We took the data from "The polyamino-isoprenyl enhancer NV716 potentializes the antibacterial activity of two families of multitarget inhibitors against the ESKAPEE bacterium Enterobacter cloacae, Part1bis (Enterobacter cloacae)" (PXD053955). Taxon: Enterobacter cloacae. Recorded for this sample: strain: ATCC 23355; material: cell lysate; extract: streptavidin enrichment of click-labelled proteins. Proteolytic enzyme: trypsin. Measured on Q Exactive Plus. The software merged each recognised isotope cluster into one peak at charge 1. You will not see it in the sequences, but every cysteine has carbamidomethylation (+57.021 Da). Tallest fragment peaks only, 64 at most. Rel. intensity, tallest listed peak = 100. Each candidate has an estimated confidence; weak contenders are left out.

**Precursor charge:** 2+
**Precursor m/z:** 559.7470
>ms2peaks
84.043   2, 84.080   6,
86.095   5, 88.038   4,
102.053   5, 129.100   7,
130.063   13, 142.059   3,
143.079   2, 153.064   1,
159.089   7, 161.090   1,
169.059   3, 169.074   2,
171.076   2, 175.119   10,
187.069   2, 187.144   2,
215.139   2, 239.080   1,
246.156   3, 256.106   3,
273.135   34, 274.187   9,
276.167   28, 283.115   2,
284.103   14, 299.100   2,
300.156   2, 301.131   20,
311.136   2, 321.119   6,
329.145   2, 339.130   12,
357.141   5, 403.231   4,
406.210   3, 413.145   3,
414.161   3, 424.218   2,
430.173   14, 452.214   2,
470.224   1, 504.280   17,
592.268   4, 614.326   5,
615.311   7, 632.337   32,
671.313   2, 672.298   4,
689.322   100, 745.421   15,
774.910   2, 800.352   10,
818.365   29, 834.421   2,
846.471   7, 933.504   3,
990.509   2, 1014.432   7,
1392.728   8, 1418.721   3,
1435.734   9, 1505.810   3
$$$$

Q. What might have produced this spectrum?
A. NWEPSNDTR (near certain)

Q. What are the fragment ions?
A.
175.119: y1+
276.167: y2+
592.268: y5+
689.322: y6+
818.365: y7+
301.131: b2+
430.173: b3+
671.313: y6-H2O+
672.298: y6-NH3+
800.352: y7-H2O+
284.103: b2-NH3+
413.145: b3-NH3+
273.135: a2+
414.161: PSND internal
84.043: immonium E-H2O
88.038: immonium D
159.089: immonium W

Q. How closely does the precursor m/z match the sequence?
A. The mass error is +0.5 ppm, as the calculated m/z is 559.7467.